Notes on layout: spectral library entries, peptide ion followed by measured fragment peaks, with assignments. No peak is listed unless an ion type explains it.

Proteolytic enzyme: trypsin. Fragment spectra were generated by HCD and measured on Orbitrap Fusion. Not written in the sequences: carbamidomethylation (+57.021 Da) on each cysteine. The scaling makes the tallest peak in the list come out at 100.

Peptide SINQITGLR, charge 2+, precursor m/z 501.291
143.118 9 internal GL-CO
158.092 5 y1-NH3
159.076 3 internal TG
171.112 3 internal GL
173.128 100 a2
175.119 22 y1
187.144 12 internal IT-CO
197.128 5 internal IT-H2O
200.139 7 internal IN-CO
201.123 25 b2
215.139 5 internal IT
228.134 5 internal IN
243.109 21 internal NQ
288.203 4 y2
315.167 7 b3
345.224 14 y3
356.193 5 internal INQ
429.247 4 y4-NH3
443.226 4 b4
446.271 47 y4
559.356 42 y5
670.390 4 y6-NH3
687.414 24 y6
784.428 13 y7-NH3
801.457 74 y7
Confidence: confident

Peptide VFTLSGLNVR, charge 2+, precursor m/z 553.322
120.081 60 Imm-F
173.129 13 internal LS-CO
175.119 15 y1
183.113 3 internal LS-H2O
187.144 18 internal TL-CO
197.129 3 internal TL-H2O
201.123 10 internal LS
215.139 8 internal TL
219.149 83 a2
221.128 4 internal FT-CO
247.144 40 b2
249.124 9 internal FT
274.187 3 y2
330.181 23 b3-H2O
344.196 4 internal FTL-H2O
348.191 20 b3
362.206 3 internal FTL
371.202 3 y3-NH3
388.230 7 y3
421.247 13 y8-H2O++
443.265 4 b4-H2O
494.783 18 y9-H2O++
501.315 8 y4
544.316 6 parent-H2O++
558.336 33 y5
645.367 95 y6
758.450 47 y7
841.485 3 y8-H2O
859.498 100 y8
988.557 4 y9-H2O
1006.565 10 y9
Confidence: confident